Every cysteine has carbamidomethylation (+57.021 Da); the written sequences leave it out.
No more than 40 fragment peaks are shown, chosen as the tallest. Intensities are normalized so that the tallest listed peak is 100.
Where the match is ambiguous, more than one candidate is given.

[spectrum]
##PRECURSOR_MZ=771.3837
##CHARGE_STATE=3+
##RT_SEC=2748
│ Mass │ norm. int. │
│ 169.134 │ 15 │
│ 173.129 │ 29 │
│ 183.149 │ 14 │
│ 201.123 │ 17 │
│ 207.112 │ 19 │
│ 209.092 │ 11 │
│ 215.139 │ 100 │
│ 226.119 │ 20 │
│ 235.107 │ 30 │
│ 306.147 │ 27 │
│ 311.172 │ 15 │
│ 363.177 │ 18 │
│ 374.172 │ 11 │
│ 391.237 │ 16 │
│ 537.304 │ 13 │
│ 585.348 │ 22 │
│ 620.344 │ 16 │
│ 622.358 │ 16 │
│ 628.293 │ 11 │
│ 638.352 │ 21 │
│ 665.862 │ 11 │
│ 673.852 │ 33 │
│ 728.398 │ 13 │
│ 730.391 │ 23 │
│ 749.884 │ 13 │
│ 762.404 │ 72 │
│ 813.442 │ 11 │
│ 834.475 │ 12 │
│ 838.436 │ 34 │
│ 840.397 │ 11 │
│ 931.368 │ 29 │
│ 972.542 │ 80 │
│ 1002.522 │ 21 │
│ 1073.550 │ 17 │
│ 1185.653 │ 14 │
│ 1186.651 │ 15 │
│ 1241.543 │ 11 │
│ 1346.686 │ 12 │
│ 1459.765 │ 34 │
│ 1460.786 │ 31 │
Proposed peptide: NKPCVN(+0.98)GCPVNVPIPEFIEK
Estimated confidence: 0.80
Runners-up: N(+0.98)KPCVNGCPVNVPIPEFIEK [0.05]; anything else [0.15]
Positional isomers that this scan does not fully resolve.
Protein's organism: Anaerostipes caccae | Observed mass: 2311.129 Da
Identified fragments (best match):
| m/z | ion |
|---|---|
| 762.40 | y6 |
| 972.54 | y8 |
| 1185.65 | y10 |
| 1241.54 | b11 |
| 226.12 | b2-NH3 |
| 311.17 | internal-PVN |
| 374.17 | internal-PEF |
| 1186.65 | y10 isotope |

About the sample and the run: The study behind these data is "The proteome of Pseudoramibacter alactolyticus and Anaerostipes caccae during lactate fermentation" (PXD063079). The study's record names Anaerostipes caccae and Pseudoramibacter alactolyticus. Proteolysis was carried out with trypsin. The peptide ions were fragmented by HCD; the mass spectrometer was Q Exactive.